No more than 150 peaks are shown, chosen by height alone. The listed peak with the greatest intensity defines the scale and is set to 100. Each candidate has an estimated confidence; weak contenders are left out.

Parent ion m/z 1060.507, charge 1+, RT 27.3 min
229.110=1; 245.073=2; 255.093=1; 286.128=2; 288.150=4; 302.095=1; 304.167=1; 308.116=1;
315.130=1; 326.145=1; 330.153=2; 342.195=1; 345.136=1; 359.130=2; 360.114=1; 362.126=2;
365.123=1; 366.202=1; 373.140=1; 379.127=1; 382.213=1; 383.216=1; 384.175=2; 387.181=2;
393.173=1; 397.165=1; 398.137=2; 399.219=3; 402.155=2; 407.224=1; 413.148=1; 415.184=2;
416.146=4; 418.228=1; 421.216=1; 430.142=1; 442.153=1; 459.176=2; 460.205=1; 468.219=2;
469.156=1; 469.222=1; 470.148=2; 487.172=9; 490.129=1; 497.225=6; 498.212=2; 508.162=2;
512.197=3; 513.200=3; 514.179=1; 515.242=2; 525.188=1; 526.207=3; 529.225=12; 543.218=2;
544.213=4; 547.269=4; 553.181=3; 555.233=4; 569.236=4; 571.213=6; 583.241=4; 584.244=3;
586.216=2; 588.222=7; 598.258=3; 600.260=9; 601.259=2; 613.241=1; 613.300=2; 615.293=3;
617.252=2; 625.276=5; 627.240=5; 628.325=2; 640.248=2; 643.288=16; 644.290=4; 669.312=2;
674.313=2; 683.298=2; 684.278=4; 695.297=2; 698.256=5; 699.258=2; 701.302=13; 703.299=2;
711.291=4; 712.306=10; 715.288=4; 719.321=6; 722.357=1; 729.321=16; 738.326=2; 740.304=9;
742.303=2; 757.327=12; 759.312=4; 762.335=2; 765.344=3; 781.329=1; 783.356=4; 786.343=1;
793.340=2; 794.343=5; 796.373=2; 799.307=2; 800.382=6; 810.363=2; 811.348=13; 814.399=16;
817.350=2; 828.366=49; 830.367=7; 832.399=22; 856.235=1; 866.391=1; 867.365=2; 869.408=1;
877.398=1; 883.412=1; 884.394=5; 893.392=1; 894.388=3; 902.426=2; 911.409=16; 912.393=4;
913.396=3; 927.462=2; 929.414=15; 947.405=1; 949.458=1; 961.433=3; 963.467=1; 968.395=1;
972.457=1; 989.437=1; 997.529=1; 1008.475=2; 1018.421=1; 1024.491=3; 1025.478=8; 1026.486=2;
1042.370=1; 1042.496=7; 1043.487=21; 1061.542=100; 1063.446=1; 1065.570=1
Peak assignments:
mz,ion
418.228,y_4
547.269,y_5 +E
719.321,y_7 +GD
832.399,y_8 +I
961.433,y_9 +E
342.195,b_3 +VEI
399.219,b_4 +G
643.288,b_6 +DE
757.327,b_7 +N
828.366,b_8 +A
929.414,b_9 +T
701.302,y_7-H2O
814.399,y_8-H2O
625.276,b_6-H2O
740.304,b_7-NH3
810.363,b_8-H2O
811.348,b_8-NH3
911.409,b_9-H2O
912.393,b_9-NH3
615.293,a_6
800.382,a_8
1042.496,p-H2O
1043.487,p-NH3
245.073,DE internal
302.095,GDE internal
315.130,ENA internal
415.184,EIGD internal
644.290,b_6 iso1
913.396,b_9-NH3 iso1
Candidate peptides: {"VEIGDENATL": 0.99}
Modified residues: none; Molecular formula: C44H73N11O19; Calculated monoisotopic mass: 1059.5084 Da; Share of listed intensity explained: 39%; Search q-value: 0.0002; Protein: Putative hydrolase DDAH2 (DDAH2, O95865); Location: 115-124; Measured neutral mass: 1059.500 Da

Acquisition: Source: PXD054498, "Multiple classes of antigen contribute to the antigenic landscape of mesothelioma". The sample was taken from Homo sapiens. Pleural effusion cells lysed; HLA class I complexes immunoprecipitated with W6/32 on Protein A resin, eluted with 10% acetic acid, filtered through a 5 kDa cutoff; Evosep One Whisper 20 SPD, timsTOF Pro 2 DDA with iRT peptides. Which protease was used? None; the peptides were measured undigested. Acquisition was done on Bruker Daltonics timsTOF series.